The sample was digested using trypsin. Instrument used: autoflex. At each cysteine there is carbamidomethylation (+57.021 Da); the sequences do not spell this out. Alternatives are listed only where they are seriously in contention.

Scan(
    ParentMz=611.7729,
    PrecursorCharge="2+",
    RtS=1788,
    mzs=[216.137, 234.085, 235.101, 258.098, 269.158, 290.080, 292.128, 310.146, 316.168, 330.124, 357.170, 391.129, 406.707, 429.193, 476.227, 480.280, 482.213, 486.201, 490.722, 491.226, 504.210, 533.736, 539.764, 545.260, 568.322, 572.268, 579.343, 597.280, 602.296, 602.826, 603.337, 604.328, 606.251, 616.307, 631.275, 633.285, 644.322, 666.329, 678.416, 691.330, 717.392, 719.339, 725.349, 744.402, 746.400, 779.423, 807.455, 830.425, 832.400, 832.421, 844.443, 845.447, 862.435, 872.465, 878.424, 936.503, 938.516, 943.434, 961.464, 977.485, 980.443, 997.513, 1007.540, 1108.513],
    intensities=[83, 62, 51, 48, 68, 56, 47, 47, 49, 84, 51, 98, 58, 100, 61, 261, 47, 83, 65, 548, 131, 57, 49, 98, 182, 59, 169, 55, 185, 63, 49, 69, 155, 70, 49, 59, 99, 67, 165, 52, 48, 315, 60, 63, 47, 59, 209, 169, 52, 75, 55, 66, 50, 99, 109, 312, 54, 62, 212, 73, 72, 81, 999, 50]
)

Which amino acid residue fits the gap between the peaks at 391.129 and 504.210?
Gap of 113.081 observed, consistent with residue mass 113.084 for leucine or isoleucine (L/I).

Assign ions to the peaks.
[(491.226, "y4"), (606.251, "y5 +D"), (719.339, "y6 +L"), (832.421, "y7 +L"), (961.464, "y8 +E"), (391.129, "b3 +TCE"), (504.210, "b4 +L"), (216.137, "y2-H2O"), (486.201, "b4-H2O")]

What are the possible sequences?
- TCELLDPCSK (99%)
Probably co-isolated: SKAEEVVSFVK, charge 2, m/z 611.84; its peaks: y4 480.280, b6 644.322, y6 678.416, y7 807.455, b8 830.425, y8 936.503, b9 977.485, y9 1007.540